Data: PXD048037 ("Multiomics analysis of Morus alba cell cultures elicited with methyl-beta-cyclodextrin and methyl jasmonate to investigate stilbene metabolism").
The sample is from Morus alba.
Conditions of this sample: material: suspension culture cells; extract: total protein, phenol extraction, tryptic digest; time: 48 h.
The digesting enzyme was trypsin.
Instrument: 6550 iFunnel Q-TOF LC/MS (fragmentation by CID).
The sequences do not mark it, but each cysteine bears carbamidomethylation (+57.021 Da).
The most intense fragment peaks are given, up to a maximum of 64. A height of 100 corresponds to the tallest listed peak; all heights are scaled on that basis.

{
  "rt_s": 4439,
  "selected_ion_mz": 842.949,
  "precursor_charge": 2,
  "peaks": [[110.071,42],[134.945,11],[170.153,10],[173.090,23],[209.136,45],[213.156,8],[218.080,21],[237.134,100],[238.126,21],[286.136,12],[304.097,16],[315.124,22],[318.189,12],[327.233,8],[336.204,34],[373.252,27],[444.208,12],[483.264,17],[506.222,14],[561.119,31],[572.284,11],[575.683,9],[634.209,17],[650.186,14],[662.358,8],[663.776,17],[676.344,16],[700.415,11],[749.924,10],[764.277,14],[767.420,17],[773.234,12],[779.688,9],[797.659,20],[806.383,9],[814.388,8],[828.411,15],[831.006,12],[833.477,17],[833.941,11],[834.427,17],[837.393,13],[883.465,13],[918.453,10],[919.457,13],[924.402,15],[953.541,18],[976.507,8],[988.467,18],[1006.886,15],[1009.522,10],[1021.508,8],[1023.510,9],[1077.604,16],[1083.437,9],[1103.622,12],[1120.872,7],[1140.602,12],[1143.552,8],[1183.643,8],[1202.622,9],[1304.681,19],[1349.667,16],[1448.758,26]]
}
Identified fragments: 373.252 [y(3)]; 676.344 [y(6)]; 1202.622 [y(11)]; 1448.758 [y(13)]; 237.134 [b(2)]; 336.204 [b(3)]; 483.264 [b(4)]; 767.420 [b(7)]; 318.189 [b(3)-H2O]; 209.136 [a(2)]; 833.941 [precursor-H2O++]; 834.427 [precursor-NH3++]; 304.097 [internal GMD]; 110.071 [imm(H)]
Best candidate: HVVFGQVLEGMDVVR (prob. 0.90)
PTMs: none
Calculated mass: 1683.8767 Da
Intensity explained: 37%
Cleavages seen: 6 of 14
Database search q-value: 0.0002
Protein: Peptidyl-prolyl cis-trans isomerase (L484_017475, W9QW97)
Residues: 219-233
Residues whose order the peaks leave open: H1-V2, G5-V7, L8-E9, G10-D12, V13-R15